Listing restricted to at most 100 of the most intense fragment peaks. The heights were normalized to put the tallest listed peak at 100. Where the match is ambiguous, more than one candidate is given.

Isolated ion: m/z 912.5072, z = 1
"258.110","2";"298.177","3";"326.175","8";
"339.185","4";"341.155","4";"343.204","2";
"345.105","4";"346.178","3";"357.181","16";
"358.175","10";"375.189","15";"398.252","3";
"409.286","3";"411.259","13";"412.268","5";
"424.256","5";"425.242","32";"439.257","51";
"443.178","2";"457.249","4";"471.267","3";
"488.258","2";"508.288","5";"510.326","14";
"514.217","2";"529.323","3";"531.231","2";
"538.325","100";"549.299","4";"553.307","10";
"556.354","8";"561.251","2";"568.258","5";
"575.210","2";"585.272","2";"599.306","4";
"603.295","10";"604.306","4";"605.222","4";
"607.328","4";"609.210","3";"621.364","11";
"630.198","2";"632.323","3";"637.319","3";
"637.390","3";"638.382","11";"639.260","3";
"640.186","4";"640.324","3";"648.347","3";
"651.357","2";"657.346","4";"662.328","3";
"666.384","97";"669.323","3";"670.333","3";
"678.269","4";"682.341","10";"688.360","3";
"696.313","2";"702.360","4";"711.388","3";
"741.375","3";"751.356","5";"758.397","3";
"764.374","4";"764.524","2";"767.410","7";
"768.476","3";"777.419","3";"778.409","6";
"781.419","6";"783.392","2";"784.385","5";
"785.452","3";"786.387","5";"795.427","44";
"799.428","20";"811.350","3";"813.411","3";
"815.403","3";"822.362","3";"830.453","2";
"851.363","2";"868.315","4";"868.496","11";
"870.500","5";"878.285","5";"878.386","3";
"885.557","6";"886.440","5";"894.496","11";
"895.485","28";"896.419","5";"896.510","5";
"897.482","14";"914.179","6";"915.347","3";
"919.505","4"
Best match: LPVEVQEV
Confidence in the match: 99%
Chemical formula: C41H69N9O14
Calculated mass: 911.4964 Da
Protein match: Regulation of nuclear pre-mRNA domain-containing protein 1A (RPRD1A, Q96P16)
Position in protein: 190-197
Taxon: Homo sapiens
Neutral mass: 911.500 Da
Residues whose order the peaks leave open: P2-V3
Peak identities: QE internal 258.110; PVE internal 326.175; y3-H2O 357.181; y3 375.189; a4 411.259; a4 13C 412.268; PVEV internal 425.242; b4 439.257; a5 510.326; b5 538.325; PVEVQ internal 553.307; y5 603.295; y5 13C 604.306; a6 638.382; b6 666.384; PVEVQE internal 682.341; b7-H2O 777.419; y7-H2O 781.419; b7 795.427; y7 799.428; p-H2O 894.496; p-NH3 895.485

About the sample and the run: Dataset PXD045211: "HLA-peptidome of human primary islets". Sample origin: Homo sapiens. Islets lysed by bead beating in IGEPAL buffer; HLA-I complexes immunoprecipitated with W6/32 beads, peptides acid-eluted, 5 kDa filtered, C18 cleaned; nanoElute Aurora C18 60 min gradient on timsTOF SCP, DDA-PASEF. Recorded for this sample: material: pancreatic islets; clinical group: non-diabetic donor; treatment: none (untreated); extract: HLA class I-bound peptides (W6/32 immunoprecipitation). The peptides were analyzed without enzymatic digestion. The mass spectrometer used for acquisition was timsTOF SCP.